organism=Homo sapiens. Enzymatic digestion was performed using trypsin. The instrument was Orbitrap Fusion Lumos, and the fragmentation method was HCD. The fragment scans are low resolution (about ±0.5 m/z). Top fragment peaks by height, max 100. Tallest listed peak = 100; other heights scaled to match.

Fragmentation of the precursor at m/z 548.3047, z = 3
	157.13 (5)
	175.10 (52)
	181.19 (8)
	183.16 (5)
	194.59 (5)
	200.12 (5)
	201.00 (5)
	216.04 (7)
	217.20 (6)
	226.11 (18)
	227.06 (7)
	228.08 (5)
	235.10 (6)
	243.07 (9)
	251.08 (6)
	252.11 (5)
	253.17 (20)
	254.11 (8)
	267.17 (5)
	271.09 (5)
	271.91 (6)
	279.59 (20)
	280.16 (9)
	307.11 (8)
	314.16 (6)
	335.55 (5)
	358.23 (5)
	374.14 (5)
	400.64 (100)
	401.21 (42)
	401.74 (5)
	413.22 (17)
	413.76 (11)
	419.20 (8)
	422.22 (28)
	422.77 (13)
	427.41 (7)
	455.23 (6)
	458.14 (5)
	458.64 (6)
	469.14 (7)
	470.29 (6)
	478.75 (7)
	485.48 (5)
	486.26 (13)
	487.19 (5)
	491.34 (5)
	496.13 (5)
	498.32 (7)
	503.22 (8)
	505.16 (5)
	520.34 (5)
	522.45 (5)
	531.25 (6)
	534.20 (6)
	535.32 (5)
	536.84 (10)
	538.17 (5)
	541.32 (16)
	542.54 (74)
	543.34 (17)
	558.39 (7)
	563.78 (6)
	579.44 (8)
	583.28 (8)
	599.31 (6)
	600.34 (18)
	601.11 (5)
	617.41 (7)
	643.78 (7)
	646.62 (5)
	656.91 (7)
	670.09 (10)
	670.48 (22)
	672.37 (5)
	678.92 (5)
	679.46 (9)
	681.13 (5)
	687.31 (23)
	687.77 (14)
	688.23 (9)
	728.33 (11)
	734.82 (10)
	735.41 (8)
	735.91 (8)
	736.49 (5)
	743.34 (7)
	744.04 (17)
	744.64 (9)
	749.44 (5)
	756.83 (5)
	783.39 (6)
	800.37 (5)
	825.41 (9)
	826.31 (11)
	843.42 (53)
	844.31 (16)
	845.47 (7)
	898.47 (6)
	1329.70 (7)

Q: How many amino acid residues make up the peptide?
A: The peptide is 13 residues long.

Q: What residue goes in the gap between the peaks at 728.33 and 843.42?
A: Peak-to-peak difference 115.09; matches aspartate (D), residue mass 115.03.

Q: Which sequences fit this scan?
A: LRSENKDIENLRR [confident]

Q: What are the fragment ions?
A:
mz,ion
175.10,y1
558.39,y4
279.59,y4++
800.37,y6
401.21,y6++
522.45,y8++
579.44,y9++
687.77,y11++
486.26,b4
728.33,b6
843.42,b7
422.22,b7++
478.75,b8++
656.91,b11++
734.82,b12++
157.13,y1-H2O
314.16,y2-NH3
541.32,y4-NH3
898.47,y7-NH3
253.17,b2-NH3
583.28,b5-NH3
825.41,b7-H2O
413.22,b7-H2O++
600.34,b5 or b10++
542.54,prec-H2O+++
487.19,b4 13C
844.31,b7 13C